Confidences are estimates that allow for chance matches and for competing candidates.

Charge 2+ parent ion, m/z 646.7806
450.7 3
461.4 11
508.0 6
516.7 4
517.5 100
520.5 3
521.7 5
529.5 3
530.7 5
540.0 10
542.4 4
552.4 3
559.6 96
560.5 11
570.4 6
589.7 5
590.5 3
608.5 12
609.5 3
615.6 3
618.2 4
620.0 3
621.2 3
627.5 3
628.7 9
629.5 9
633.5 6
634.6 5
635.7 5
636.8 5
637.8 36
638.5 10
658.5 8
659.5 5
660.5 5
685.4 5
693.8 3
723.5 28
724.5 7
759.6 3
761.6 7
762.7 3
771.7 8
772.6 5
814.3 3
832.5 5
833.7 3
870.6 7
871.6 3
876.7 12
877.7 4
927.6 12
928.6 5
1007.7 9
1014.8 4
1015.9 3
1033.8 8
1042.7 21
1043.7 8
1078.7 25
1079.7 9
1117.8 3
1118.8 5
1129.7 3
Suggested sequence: YSDGFDFSAQR
How sure: 0.99
Bond coverage: 8 of 10
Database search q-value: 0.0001
Neutral mass: 1291.547 Da
Residues whose order the peaks leave open: S8-Q10
Fragment matches: y4 (461.4) | y5 (608.5) | y6 (723.5) | y7 (870.6) | y8 (927.6) | y9 (1042.7) | y10 (1129.7) | b5 (570.4) | b6 (685.4) | b7 (832.5) | b10 (1118.8) | b5-H2O (552.4) | a5 (542.4) | precursor-H2O²⁺ (637.8) | y5 iso1 (609.5) | y6 iso1 (724.5) | b7 iso1 (833.7) | y7 iso1 (871.6) | y8 iso1 (928.6) | y9 iso1 (1043.7)

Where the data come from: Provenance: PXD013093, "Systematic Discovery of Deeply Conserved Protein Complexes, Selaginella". Sample source (organism): Selaginella moellendorffii. Sample details: run type: fraction series; material: green tissue; extract: native protein extract, size exclusion chromatography; fraction: SEC fraction 26. The protease used was trypsin. Source instrument: Orbitrap Fusion Lumos. The fragment scans are low resolution (about ±0.5 m/z).